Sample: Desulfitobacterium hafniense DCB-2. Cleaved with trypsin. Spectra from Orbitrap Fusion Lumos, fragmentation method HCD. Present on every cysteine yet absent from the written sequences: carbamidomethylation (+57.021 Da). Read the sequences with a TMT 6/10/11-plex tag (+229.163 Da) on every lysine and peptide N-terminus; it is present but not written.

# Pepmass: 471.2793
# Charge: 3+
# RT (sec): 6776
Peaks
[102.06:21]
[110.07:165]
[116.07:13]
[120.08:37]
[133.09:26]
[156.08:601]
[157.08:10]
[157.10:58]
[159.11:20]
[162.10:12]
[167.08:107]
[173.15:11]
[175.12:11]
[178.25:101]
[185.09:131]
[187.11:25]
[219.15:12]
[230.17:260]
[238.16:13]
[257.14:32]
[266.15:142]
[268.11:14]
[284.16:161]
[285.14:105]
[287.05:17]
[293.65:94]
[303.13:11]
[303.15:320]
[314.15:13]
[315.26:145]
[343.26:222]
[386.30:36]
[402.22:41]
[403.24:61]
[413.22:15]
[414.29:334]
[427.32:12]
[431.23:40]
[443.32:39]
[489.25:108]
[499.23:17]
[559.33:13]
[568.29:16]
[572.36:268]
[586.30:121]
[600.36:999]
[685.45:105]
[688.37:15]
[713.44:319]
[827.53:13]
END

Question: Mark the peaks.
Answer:
* 156.08 = y1 +H
* 303.15 = y2 +F
* 402.22 = y3 +V
* 489.25 = y4 +S
* 586.30 = y5 +P
* 293.65 = y5(2+)
* 343.26 = b1 +I
* 414.29 = b2 +A
* 600.36 = b4 +GE
* 713.44 = b5 +L
* 285.14 = y2-H2O
* 568.29 = y5-H2O
* 315.26 = a1
* 386.30 = a2
* 443.32 = a3
* 572.36 = a4
* 685.45 = a5
* 157.10 = int. PS-CO
* 159.11 = int. SV-CO
* 167.08 = int. PS-H2O
* 185.09 = int. PS
* 187.11 = int. SV
* 266.15 = int. PSV-H2O
* 284.16 = int. PSV
* 431.23 = int. PSVF
* 102.06 = imm(E)
* 110.07 = imm(H)
* 120.08 = imm(F)
* 230.17 = tag ion

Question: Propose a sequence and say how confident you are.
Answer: IAGELLPSVFH - high, 99%